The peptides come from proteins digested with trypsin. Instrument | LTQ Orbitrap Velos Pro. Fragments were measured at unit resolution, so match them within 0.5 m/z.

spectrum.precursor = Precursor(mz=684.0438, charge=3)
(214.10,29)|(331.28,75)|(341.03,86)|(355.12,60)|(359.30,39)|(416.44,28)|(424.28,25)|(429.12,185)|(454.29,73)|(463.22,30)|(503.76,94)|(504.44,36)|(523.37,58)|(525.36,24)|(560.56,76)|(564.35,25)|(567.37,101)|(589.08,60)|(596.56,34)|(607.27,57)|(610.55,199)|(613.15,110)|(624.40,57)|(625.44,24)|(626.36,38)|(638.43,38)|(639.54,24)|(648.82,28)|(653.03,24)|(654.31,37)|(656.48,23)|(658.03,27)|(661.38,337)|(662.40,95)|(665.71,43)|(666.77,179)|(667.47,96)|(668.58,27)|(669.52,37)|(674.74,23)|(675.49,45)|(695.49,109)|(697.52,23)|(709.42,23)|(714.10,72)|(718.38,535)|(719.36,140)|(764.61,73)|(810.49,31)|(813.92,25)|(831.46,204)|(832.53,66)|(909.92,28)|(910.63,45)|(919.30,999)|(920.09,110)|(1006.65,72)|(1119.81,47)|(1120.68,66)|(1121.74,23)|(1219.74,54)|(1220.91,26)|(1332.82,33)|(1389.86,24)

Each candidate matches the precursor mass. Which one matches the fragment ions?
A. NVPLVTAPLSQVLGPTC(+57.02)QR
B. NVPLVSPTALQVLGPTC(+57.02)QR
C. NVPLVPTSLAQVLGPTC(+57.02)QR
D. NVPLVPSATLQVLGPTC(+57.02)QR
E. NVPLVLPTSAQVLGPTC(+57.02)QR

A, that is, NVPLVTAPLSQVLGPTC(+57.02)QR. Totals of matched b and y ions: 21 for A, 19 for B, 19 for C, 18 for D and 18 for E.

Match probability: 99%
Peak assignments: y17++ 919.30, y6 718.38, y5 661.38, y7 831.46, b12++ 610.55, b13++ 666.77, y6 iso1 719.36, b7 695.49, y5 iso1 662.40, y5++ 331.28, y13++ 714.10, b11 1120.68, y7 iso1 832.53, b5 523.37, b6 624.40, b12 1219.74, b13 1332.82, y3 463.22, b2 214.10, y7++ 416.44, b13-H2O++ 658.03, b12 iso1 1220.91, b4 424.28, y15++ 813.92, b6 iso1 625.44, b14 1389.86, b11 iso1 1121.74